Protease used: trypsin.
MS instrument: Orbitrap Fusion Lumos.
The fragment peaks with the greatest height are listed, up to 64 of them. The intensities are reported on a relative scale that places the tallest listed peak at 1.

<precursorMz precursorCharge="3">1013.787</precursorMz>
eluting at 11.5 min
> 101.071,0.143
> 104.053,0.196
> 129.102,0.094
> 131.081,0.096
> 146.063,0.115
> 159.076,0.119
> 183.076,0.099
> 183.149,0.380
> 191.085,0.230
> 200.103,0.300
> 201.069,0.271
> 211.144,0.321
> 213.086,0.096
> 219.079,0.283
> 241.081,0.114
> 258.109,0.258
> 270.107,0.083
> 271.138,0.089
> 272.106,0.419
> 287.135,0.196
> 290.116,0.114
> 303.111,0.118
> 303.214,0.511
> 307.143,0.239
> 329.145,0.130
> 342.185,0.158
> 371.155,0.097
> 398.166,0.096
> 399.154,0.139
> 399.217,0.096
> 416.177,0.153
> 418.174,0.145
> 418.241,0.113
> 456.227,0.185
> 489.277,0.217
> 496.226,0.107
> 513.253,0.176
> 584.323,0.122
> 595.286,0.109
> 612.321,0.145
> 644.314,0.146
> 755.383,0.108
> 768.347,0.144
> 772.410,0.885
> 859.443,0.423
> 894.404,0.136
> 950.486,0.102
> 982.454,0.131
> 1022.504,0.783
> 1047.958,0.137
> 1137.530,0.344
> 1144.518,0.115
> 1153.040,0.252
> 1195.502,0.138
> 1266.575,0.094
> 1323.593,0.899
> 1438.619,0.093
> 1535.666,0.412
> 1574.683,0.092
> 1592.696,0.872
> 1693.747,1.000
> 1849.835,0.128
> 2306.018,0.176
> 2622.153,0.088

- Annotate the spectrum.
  [(101.071, "immonium Q"), (104.053, "immonium M"), (129.102, "y1-H2O"), (131.081, "SA-CO internal"), (159.076, "SA internal"), (183.149, "PI-CO internal"), (191.085, "a2"), (200.103, "AQ internal"), (201.069, "b2-H2O"), (211.144, "PI internal"), (213.086, "PD internal"), (219.079, "b2"), (258.109, "QE internal"), (270.107, "GPD internal"), (271.138, "NGV internal"), (272.106, "b3-H2O"), (287.135, "SAQ internal"), (290.116, "b3"), (303.111, "MNG internal"), (303.214, "y2"), (329.145, "AQE internal"), (342.185, "PIM internal"), (371.155, "TGPD internal"), (399.154, "PDGE internal"), (416.177, "SAQE internal"), (418.174, "b4"), (418.241, "y3"), (456.227, "PIMN internal"), (489.277, "y4"), (612.321, "PIMNGV internal"), (755.383, "y6-NH3"), (768.347, "y13(2+)"), (772.410, "y6"), (859.443, "y7"), (1022.504, "y8"), (1047.958, "y19(2+)"), (1137.530, "y9"), (1144.518, "y21-NH3(2+)"), (1153.040, "y21(2+)"), (1266.575, "y10"), (1323.593, "y11"), (1438.619, "y12"), (1535.666, "y13"), (1574.683, "y14-H2O"), (1592.696, "y14"), (1693.747, "y15"), (1849.835, "y17")]

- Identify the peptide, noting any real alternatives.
  * MSAQESTPIMNGVTGPDGEDYSPWADRK - 99%

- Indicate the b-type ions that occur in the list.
  b2, b3 and b4.